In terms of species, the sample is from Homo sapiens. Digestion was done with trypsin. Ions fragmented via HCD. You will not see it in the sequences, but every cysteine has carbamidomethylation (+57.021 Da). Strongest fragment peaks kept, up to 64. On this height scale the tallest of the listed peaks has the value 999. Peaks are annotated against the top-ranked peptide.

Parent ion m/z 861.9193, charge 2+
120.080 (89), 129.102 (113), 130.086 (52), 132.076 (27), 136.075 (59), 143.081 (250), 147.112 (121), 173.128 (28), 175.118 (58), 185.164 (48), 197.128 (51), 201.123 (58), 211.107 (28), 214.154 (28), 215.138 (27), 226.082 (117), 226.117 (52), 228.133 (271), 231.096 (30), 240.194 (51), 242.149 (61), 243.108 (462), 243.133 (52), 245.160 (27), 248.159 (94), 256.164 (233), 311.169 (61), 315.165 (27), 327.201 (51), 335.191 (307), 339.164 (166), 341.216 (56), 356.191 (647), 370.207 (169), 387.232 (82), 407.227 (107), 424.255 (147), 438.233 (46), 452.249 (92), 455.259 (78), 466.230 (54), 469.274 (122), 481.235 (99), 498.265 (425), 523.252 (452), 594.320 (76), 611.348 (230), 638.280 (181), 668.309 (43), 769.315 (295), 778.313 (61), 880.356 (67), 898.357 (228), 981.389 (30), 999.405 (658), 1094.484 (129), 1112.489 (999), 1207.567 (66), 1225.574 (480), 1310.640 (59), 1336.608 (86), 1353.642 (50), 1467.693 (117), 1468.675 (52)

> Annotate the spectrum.
147.11 y1+ | 248.16 y2+ | 335.19 y3+ | 466.23 y4+ | 523.25 y5+ | 638.28 y6+ | 769.32 y7+ | 898.36 y8+ | 999.41 y9+ | 1112.49 y10+ | 1225.57 y11+ | 1353.64 y12+ | 143.08 b1+ | 256.16 b2+ | 370.21 b3+ | 498.27 b4+ | 611.35 b5+ | 129.10 y1-H2O+ | 130.09 y1-NH3+ | 880.36 y8-H2O+ | 981.39 y9-H2O+ | 1094.48 y10-H2O+ | 1207.57 y11-H2O+ | 1336.61 y12-NH3+ | 668.31 y12-H2O++ | 481.24 b4-NH3+ | 594.32 b5-NH3+ | 197.13 int(LT-H2O) | 214.15 int(QI-CO) | 215.14 int(LT) | 228.13 int(IN) | 231.10 int(TE) | 242.15 int(QI) | 243.11 int(NQ) | 356.19 int(INQ) | 469.27 int(INQI)

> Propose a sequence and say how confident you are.
[+43.0058]-VINQILTEMDGMSTK (99%)

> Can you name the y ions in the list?
y1, y2, y3, y4, y5, y6, y7, y8, y9, y10, y11 and y12.

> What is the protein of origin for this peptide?
Transitional endoplasmic reticulum ATPase (VCP, P55072), residues 600 to 614.

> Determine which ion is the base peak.
Identity of m/z 1112.489: y10+ - the last 10 residues (LTEMDGMSTK), charge 1+.